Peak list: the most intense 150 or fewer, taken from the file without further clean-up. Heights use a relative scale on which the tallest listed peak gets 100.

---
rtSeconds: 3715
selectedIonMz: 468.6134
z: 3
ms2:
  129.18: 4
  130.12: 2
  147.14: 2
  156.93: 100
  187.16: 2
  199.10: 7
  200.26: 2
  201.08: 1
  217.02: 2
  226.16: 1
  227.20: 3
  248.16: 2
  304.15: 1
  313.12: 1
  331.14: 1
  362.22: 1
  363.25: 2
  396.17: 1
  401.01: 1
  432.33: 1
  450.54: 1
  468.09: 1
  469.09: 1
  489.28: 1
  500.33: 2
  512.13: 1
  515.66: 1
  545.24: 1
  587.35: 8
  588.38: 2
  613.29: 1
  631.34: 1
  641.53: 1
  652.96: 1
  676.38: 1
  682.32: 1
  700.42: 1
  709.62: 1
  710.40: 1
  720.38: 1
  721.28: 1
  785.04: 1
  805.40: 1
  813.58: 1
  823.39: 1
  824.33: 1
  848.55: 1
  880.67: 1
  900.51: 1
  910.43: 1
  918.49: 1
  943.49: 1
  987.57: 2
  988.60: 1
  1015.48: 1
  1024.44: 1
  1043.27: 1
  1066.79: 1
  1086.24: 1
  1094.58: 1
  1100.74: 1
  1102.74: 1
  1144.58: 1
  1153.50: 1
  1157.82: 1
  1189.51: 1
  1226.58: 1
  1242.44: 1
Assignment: VGFLSSLLPQSKK 99%
PTMs: none; Molecular formula: C65H110N16O18; Precursor error: -0.0 ppm; Explained intensity: 63%; Backbone bonds with an ion: 2 of 12; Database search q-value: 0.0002; Source protein: WD repeat-containing protein 91 (Wdr91, Q7TMQ7); Protein positions: 260-272; Stretches of unproven order: V1-G2, F3-L8, P9-K13
Assignments:
mz,ion
156.93,b2
587.35,y5
588.38,y5+i

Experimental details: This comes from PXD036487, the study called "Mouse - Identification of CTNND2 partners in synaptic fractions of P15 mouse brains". The sample derives from Mus musculus. Sample details: strain: Swiss; material: brain synaptic membrane fraction; time: postnatal day 15. Peptides were produced with trypsin as the protease. Measured on Orbitrap Fusion (HCD). Fragments were measured at unit resolution, so match them within 0.5 m/z.